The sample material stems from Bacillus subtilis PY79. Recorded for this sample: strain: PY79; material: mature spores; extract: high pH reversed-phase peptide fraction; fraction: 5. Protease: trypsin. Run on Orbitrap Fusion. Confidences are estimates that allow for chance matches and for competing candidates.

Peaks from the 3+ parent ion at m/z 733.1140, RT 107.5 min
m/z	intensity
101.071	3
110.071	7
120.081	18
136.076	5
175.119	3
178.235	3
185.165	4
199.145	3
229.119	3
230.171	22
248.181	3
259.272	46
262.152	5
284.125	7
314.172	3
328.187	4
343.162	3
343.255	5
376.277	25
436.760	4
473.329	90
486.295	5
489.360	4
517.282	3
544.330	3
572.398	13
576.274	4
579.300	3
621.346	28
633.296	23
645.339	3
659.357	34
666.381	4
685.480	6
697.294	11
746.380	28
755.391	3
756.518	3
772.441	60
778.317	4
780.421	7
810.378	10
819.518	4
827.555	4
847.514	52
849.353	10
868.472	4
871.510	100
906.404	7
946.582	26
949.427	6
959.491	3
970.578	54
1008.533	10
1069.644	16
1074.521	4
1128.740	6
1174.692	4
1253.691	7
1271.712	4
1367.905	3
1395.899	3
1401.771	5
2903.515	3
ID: (tmt)-SGAVDIVVVDSVAALVPK(tmt) (very high)
Molecular formula: C94[13C]8H175N21[15N]2O29
Explained intensity: 53%
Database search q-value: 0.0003
Organism: Bacillus subtilis
Fragment matches:
  199.145 internal VV
  229.119 internal DI
  230.171 cleaved tag
  314.172 internal VVD
  328.187 internal VDI
  343.162 internal GAVD
  376.277 y1
  473.329 y2
  544.330 b4
  572.398 y3
  659.357 b5
  685.480 y4
  756.518 y5
  772.441 b6
  827.555 y6
  871.510 b7
  970.578 b8
  1069.644 b9
  1253.691 b11-H2O
  1271.712 b11